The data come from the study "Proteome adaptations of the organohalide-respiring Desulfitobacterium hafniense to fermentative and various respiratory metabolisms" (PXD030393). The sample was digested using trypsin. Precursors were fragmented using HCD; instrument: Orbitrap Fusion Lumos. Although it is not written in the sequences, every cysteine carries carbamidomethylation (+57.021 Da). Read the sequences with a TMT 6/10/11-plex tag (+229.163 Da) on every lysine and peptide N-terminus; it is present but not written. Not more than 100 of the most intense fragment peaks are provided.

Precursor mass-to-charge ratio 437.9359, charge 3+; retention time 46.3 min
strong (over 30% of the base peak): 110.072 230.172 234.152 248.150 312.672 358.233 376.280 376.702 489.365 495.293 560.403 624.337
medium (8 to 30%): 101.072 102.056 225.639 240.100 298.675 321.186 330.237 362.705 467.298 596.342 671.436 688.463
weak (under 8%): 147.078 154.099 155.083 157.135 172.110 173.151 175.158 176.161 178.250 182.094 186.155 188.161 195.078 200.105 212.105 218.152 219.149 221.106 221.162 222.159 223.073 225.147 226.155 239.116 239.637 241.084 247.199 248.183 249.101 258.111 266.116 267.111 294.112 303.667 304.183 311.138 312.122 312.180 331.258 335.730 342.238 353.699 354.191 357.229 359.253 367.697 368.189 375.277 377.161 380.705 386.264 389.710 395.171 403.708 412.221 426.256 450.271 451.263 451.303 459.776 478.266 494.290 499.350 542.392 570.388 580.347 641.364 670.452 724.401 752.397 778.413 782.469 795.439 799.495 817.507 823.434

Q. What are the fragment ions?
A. {"376.28": "y1", "489.37": "y2", "560.40": "y3", "688.46": "y4", "817.51": "y5", "358.23": "b1", "495.29": "b2", "248.15": "b2^2", "624.34": "b3", "312.67": "b3^2", "752.40": "b4", "376.70": "b4^2", "823.43": "b5", "412.22": "b5^2", "359.25": "y1-NH3", "542.39": "y3-H2O", "670.45": "y4-H2O", "671.44": "y4-NH3", "799.50": "y5-H2O", "478.27": "b2-NH3", "239.64": "b2-NH3^2", "303.67": "b3-H2O^2", "367.70": "b4-H2O^2", "368.19": "b4-NH3^2", "403.71": "b5-NH3^2", "330.24": "a1", "467.30": "a2", "596.34": "a3", "724.40": "a4", "795.44": "a5", "172.11": "internal QA-CO", "200.11": "internal QA", "239.12": "internal HE-CO", "240.10": "internal EQ-H2O", "249.10": "internal HE-H2O", "258.11": "internal EQ", "267.11": "internal HE", "377.16": "internal HEQ-H2O", "395.17": "internal HEQ", "101.07": "imm Q", "102.06": "imm E", "110.07": "imm H", "230.17": "intact tag"}

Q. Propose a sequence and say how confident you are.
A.
* QHEQAIK	high, 99%

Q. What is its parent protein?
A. Chromosome segregation ATPase-like protein (Dhaf_0670, B8FVU9), residues 250 to 256.